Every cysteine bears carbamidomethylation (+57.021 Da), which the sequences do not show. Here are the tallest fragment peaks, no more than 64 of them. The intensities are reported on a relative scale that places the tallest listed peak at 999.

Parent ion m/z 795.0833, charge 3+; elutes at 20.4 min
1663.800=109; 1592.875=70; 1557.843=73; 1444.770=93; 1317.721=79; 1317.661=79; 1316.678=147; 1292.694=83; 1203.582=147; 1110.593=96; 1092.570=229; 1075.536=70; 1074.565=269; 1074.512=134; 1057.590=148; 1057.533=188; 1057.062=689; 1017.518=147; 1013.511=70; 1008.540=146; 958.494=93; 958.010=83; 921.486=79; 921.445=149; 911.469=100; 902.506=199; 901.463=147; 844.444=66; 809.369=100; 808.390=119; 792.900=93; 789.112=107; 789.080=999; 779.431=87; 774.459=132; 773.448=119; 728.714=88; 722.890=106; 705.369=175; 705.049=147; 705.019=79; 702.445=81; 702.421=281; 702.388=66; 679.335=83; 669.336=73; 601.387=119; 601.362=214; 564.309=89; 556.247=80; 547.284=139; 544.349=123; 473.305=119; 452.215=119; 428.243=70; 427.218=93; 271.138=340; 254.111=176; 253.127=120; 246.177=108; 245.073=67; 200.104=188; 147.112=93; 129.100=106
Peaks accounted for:
147.11  y1 +K
246.18  y2 +V
473.31  y4 +NI
544.35  y5 +A
601.36  y6 +G
702.42  y7 +T
773.45  y8 +A
902.51  y9 +E
1017.52  y10 +D
1074.57  y11 +G
1203.58  y12 +E
1316.68  y13 +L
1444.77  y14 +K
722.89  y14^2
1557.84  y15 +L
779.43  y15^2
901.46  y17^2 +DE
958.01  y18^2 +L
1008.54  y19^2 +T
1057.06  y20^2 +P
705.05  y20^3
1092.57  y21^2 +A
728.71  y21^3
200.10  b2 +QA
271.14  b3 +A
129.10  y1-H2O
1057.53  y11-NH3
253.13  b3-H2O
254.11  b3-NH3
452.22  b5-NH3
564.31  b6-H2O
679.34  b7-H2O
808.39  b8-H2O
809.37  b8-NH3
921.49  b9-H2O
1292.69  b12-NH3
1663.80  b16-H2O
911.47  b18-H2O^2
1110.59  b22-NH3^2
789.08  precursor-H2O^3
245.07  internal DE
427.22  internal PTLD
1317.66  y13 iso1
Leading candidate: QAAPTLDELKLEGDEATGANIVK (99%)
Monoisotopic mass: 2382.2278 Da
Error: +0.1 ppm
Explained intensity: 77%
Cleavages seen: 19 of 22
Precursor neutral mass: 2382.228 Da
Specificity: one end was not made by the enzyme

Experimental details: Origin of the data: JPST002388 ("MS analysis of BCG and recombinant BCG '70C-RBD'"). The sample was digested using trypsin. Data were collected on TripleTOF 5600.